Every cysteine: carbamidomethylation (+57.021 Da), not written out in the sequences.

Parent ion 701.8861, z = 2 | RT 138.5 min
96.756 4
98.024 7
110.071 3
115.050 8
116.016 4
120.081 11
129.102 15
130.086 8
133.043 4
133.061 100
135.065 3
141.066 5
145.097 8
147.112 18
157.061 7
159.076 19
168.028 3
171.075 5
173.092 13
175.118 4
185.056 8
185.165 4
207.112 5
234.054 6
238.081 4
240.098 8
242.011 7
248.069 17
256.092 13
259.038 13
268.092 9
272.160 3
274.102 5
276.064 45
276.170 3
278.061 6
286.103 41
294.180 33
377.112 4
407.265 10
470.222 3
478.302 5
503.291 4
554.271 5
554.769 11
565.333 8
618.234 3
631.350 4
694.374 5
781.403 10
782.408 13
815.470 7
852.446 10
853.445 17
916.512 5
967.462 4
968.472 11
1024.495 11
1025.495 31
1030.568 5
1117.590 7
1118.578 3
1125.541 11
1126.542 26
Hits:
1) TALSNTIAQTNLR - fairly high, 90%
Modifications: none | Precursor mass error: +0.0 ppm | Explained intensity: 8% | Bond coverage: 8 of 12 | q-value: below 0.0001 | Protein match: WASH complex subunit strumpellin (TRIADDRAFT_27621, B3S1C5) | Residues the ladder does not order: T1-A2, I7-A8, T10-L12
Marked peaks:
ion	m/z
a2+	145.097
b2+	173.092
y1+	175.118
b5-NH3+	470.222
y4+	503.291
y5+	631.350
y7+	815.470
y8+	916.512
y9+	1030.568
y10+	1117.590
Probable second peptide in the scan: DCTGDASESAIFK (2+), giving y1+ 147.112, b2+ 276.064, y2+ 294.180, b3+ 377.112, y3+ 407.265, y4+ 478.302, y5+ 565.333, y6+ 694.374, y7+ 781.403, y8+ 852.446, y10+ 1024.495, y11+ 1125.541

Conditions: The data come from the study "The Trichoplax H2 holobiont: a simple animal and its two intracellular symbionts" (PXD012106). In terms of species, the sample is from Trichoplax sp. H2. Sample details: material: whole animals. Enzymatic digestion was performed using trypsin. Instrument and fragmentation method: Q Exactive, HCD.